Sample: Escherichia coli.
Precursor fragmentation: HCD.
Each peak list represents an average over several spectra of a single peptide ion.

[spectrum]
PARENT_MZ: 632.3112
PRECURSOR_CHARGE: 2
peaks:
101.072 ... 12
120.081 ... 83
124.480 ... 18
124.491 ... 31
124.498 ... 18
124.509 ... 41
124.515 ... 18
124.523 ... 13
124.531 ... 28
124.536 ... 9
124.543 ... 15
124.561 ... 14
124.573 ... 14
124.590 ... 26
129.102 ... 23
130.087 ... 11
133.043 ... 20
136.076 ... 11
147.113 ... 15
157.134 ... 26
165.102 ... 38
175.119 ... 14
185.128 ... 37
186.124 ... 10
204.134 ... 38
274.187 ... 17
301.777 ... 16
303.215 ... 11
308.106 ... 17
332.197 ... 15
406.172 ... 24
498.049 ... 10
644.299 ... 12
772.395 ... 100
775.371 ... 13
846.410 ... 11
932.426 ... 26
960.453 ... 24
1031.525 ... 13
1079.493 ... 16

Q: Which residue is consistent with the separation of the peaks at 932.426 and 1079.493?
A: The gap amounts to 147.067; the matching residue is phenylalanine (F) at residue mass 147.068.

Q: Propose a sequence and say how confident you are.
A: {"LAFC(cam)PEQDRK": "99%"}

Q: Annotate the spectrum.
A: 101.072 -> immonium Q, 120.081 -> immonium F, 129.102 -> y1-H2O, 130.087 -> y1-NH3, 133.043 -> immonium C(cam), 147.113 -> y1, 157.134 -> a2, 185.128 -> b2, 303.215 -> y2, 332.197 -> b3, 772.395 -> y6, 932.426 -> y7, 1079.493 -> y8

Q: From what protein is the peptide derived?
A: DNA-binding transcriptional activator MhpR (mhpR, P77569), residues 153 to 162.

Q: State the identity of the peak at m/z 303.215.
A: m/z: 303.215 | Ion: y2 | Description: the last 2 residues (RK), charge 1+